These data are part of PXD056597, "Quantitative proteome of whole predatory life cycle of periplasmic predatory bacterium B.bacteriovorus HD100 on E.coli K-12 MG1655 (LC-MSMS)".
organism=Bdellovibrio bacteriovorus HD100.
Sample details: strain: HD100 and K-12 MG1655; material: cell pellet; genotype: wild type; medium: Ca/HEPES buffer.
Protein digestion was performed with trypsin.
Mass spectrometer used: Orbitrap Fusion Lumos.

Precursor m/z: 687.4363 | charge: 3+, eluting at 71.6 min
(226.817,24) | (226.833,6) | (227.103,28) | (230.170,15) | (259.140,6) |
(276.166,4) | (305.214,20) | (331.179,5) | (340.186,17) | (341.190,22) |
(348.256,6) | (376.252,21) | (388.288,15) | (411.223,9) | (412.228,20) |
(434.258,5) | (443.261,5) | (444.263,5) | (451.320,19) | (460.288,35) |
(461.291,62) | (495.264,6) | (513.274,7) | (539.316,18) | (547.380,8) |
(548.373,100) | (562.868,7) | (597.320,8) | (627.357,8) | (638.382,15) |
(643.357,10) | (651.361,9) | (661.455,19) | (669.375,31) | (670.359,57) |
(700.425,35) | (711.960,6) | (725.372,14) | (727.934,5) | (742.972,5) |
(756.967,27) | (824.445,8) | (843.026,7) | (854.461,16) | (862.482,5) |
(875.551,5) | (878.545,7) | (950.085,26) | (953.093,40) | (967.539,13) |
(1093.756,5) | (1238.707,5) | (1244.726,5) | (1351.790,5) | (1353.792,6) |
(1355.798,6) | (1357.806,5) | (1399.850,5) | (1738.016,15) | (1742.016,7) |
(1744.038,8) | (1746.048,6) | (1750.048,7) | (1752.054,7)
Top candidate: (tmtpro)-AYVSELK(tmtpro)LPK(tmtpro) (0.99)
Mods: a TMTpro tag on the N-terminus, a TMTpro tag on K7 and a TMTpro tag on K10 | Molecular formula: C78[13C]21H165N15[15N]6O24 | Calculated monoisotopic mass: 2059.2863 Da | Error: +0.4 ppm | Share of listed intensity explained: 35% | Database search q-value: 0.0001 | From protein: Uncharacterized protein (Bd1924, Q6MLT1) | Residues: 45-54 | Precursor neutral mass: 2059.287 Da
Ion assignments: 305.214 (intact tag), 348.256 (a1), 376.252 (b1), 451.320 (y1), 539.316 (b2), 547.380 (y4++), 548.373 (y2), 638.382 (b3), 661.455 (y3), 700.425 (b7++), 711.960 (y7++), 756.967 (b8++), 843.026 (y9++), 854.461 (b5), 967.539 (b6), 1093.756 (y4), 1399.850 (b7)